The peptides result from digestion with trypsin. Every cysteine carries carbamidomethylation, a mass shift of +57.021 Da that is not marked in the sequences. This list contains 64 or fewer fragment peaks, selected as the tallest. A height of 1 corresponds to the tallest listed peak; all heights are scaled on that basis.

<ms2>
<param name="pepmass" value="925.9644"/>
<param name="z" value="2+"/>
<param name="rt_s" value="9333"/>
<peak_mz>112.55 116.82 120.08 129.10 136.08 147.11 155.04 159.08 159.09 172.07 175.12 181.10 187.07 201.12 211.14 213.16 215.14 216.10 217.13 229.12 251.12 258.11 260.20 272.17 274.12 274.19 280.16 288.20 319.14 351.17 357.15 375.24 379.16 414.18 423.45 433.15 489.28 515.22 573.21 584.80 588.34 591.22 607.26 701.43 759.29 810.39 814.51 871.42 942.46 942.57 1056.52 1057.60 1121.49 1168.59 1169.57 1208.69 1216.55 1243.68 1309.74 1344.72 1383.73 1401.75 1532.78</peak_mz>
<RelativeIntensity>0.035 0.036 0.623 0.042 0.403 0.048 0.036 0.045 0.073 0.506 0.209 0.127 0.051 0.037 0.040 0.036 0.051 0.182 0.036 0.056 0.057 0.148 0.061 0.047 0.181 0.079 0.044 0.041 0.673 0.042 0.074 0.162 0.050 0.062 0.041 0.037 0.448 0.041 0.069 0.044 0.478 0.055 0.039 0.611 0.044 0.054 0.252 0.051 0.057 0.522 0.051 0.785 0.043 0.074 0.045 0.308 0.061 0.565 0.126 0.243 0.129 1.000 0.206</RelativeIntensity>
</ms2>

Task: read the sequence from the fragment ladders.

At charge 2+, a precursor m/z of 925.9644 gives a neutral mass of 1849.914 Da.

y series, read from the C-terminus, beginning at water plus a proton (19.018):
y1 175.12: +156.10 = R
y2 288.20: +113.08 = L/I
y3 375.24: +87.04 = S
y4 489.28: +114.04 = N
y5 588.34: +99.06 = V
y6 701.43: +113.09 = L/I
y7 814.51: +113.08 = L/I
y8 942.57: +128.06 = Q
y9 1057.60: +115.03 = D
y10 1243.68: +186.08 = W
y11 1344.72: +101.04 = T
y12 1401.75: +57.03 = G
y13 1532.78: +131.03 = M
Spacing between the final y ion and MH+: 318.14 = an unread stretch

b series, N-terminal end first, starting from the mass of a proton (1.007):
b2 172.07: +171.06 = a mass that would fit G + N
b3 319.14: +147.07 = F

The steps fix <171.06>FMGTWDQLLVNSLR, where a mass stands for residues that they leave open. Any L could be I.

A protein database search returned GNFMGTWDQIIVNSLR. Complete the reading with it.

171.06 Da is GN, whose residues add up to 171.064.
Calculated mass 1849.915 Da; observed 1849.914 Da.

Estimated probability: 0.99
Fragment annotation: y12 = 1401.75, y9 = 1057.60, b3 = 319.14, immonium F = 120.08, y6 = 701.43, y10 = 1243.68, y8 = 942.57, b2 = 172.07, y5 = 588.34, y4 = 489.28, y7 = 814.51, y11 = 1344.72, y1 = 175.12, y13 = 1532.78, y3 = 375.24, y12-H2O = 1383.73, immonium W = 159.09, b6-NH3 = 591.22, GT internal = 159.08, y2 = 288.20, b4-NH3 = 433.15, SL internal = 201.12, IV internal = 213.16, b2-NH3 = 155.04